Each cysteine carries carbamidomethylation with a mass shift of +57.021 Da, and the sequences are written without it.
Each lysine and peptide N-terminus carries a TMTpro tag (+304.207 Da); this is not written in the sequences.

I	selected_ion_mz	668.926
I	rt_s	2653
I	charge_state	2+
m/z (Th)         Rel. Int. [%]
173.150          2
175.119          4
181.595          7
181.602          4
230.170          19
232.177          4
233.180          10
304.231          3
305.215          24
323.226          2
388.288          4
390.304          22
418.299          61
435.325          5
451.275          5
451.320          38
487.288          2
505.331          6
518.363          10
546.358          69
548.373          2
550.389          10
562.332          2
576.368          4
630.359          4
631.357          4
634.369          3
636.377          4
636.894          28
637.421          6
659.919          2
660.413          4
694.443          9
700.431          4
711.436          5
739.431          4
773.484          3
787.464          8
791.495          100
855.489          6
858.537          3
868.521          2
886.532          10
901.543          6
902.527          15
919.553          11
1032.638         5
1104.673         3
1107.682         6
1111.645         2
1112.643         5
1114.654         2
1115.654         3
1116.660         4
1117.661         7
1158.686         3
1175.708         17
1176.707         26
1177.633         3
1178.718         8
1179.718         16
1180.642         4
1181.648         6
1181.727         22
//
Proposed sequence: IQPGSVK
Estimated probability: 80%
Next best: LQPGSVK (prob. 15%)
These differ only by I and L, which have the same mass.
Neutral mass: 1335.837 Da
Labelled peaks under the best match: {"tag ion": 305.215, "a1": 390.304, "b1": 418.299, "y6-H2O++": 451.275, "y1": 451.320, "a2": 518.363, "b2": 546.358, "y2": 550.389, "y3": 637.421, "parent-H2O++": 659.919, "parent-NH3++": 660.413, "y4": 694.443, "b4": 700.431, "y5-H2O": 773.484, "b5": 787.464, "y5": 791.495, "a6": 858.537, "b6-H2O": 868.521, "b6": 886.532, "y6-H2O": 901.543, "y6-NH3": 902.527, "y6": 919.553}

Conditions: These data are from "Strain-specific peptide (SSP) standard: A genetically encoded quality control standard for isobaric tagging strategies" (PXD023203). Sample from Mus musculus. A TMTpro 16-plex reference sample built from liver proteomes of eight genetically divergent mouse strains serves as a standard to measure reporter-ion interference, using peptides carrying strain-specific missense variants. The same mixed standard was injected in triplicate with three acquisition methods (high-resolution MS2, SPS-MS3, real-time-search MS3), each with and without FAIMS ion mobility. Mouse liver proteins digested with trypsin, peptides labelled with TMTpro 16-plex, pooled 1:1 across channels, C18 SPE; Orbitrap Eclipse LC-MS with hrMS2, SPS-MS3 or RTS-MS3 acquisition, with or without FAIMS. Sample details: material: liver; mixed channels: liver from 8 mouse strains (129S1/SvImJ, A/J, C57BL/6J, CAST/EiJ, NOD/ShiLtJ, NZO/HlLtJ, PWK/PhJ, WSB/EiJ). Protease used: trypsin. Setup: Orbitrap Eclipse, HCD.